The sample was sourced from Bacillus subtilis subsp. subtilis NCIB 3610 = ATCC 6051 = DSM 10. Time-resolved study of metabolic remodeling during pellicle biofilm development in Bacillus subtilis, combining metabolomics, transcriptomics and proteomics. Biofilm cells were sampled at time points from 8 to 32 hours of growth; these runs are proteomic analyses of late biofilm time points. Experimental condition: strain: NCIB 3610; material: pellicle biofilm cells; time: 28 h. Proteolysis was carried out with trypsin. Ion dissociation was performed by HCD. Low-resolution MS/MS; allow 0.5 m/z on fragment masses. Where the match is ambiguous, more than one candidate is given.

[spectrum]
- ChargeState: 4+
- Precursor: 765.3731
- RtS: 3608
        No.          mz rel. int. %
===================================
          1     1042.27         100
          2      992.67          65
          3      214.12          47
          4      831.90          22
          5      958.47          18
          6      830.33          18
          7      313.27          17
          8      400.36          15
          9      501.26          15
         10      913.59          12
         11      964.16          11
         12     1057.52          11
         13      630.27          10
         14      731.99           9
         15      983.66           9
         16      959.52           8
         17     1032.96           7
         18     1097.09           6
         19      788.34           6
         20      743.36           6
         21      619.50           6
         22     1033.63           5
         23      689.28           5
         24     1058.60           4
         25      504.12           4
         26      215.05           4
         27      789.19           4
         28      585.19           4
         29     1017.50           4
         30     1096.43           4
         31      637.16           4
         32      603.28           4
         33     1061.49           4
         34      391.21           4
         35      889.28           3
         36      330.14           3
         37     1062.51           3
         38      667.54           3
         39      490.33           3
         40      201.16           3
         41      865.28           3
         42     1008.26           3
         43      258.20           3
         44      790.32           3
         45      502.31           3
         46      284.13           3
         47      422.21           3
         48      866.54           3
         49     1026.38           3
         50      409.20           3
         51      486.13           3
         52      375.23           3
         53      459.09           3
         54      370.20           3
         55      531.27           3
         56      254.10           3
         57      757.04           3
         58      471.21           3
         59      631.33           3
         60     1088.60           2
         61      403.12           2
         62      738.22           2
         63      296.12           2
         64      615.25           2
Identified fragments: 964.16: y8+; 504.12: y4+; 1061.49: y9+; 865.28: y7+
Top hit: SDPTDGHGGFGVGALSLDNISPVFVDVEEK
P(correct): 60%